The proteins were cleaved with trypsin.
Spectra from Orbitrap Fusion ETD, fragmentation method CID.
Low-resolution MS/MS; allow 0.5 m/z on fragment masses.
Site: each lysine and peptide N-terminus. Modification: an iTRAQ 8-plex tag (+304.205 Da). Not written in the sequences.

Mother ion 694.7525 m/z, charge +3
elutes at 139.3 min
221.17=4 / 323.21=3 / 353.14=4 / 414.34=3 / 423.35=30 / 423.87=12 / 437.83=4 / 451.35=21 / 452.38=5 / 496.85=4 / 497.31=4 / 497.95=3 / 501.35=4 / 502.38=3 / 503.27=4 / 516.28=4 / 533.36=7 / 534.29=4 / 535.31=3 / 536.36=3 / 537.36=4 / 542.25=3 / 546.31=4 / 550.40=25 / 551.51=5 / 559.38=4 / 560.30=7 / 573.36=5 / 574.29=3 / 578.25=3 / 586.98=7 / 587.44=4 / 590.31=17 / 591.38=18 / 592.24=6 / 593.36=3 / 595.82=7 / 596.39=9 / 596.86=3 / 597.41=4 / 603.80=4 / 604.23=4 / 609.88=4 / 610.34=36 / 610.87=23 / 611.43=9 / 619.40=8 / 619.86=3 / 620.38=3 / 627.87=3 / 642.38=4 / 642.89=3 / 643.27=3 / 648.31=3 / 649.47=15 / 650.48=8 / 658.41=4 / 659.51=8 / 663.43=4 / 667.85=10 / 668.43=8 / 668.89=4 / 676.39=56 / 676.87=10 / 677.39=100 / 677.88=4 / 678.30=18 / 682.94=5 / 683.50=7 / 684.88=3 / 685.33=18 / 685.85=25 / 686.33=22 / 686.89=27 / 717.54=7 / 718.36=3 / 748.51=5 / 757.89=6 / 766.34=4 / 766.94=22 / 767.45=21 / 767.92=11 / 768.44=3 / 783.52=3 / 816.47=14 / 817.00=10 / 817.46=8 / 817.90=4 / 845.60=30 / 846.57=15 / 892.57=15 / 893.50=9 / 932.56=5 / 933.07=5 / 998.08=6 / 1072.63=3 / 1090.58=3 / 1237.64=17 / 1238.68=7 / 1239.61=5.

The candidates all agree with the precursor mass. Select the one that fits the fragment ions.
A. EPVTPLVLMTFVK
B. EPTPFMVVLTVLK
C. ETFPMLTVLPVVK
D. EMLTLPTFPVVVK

D
Looking at matched b and y ions, we get 4 for A, 4 for B, 5 for C and 12 for D.

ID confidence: 0.99
Ions assigned: 423.35 y5++ | 451.35 y1+ | 452.38 y1+ 13C | 496.85 y6++ | 533.36 y2-NH3+ | 550.40 y2+ | 551.51 y2+ 13C | 610.34 b8-H2O++ | 619.40 b8++ | 649.47 y3+ | 667.85 b9++ | 748.51 y4+ | 766.94 b11++ | 845.60 y5+ | 846.57 y5+ 13C | 892.57 b5+ | 893.50 b5+ 13C | 1072.63 b7-H2O+ | 1090.58 b7+ | 1237.64 b8+ | 1238.68 b8+ 13C